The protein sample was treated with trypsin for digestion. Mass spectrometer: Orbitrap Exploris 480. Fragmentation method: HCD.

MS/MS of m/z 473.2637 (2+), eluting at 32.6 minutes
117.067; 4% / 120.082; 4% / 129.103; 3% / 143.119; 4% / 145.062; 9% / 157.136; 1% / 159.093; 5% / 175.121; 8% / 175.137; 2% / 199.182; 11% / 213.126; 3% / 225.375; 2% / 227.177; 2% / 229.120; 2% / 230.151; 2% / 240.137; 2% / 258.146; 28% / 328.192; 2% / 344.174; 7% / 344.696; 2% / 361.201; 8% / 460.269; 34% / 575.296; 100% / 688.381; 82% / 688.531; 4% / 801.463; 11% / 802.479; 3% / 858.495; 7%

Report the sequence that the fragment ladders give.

The neutral mass is 944.513 Da for the 2+ precursor at m/z 473.2637.

y series | from C-terminus | start H2O + H+ (19.018):
y1 175.121: +156.103 = R
y2 361.201: +186.080 = W
y3 460.269: +99.068 = V
y4 575.296: +115.027 = D
y5 688.381: +113.085 = L/I
y6 801.463: +113.082 = L/I
y7 858.495: +57.032 = G
Whole peptide (MH+) minus the last y ion: 87.03 = S

The b ions, taken from the N-terminus, build up from a proton (1.007):
b2 145.062: +144.055 = possibly G + S (order not shown)
b3 258.146: +113.084 = L/I

We match the spectrum to SGLIDVWR, calculated mass 944.508 Da. The mass differences alone cannot distinguish L from I.

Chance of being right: 0.99
Annotation:
175.121  y1
361.201  y2
460.269  y3
575.296  y4
688.381  y5
344.696  y5++
801.463  y6
858.495  y7
145.062  b2
258.146  b3
344.174  y2-NH3
240.137  b3-H2O
117.067  a2
230.151  a3
199.182  int(LI-CO)
227.177  int(LI)
229.120  int(ID)
159.093  immonium W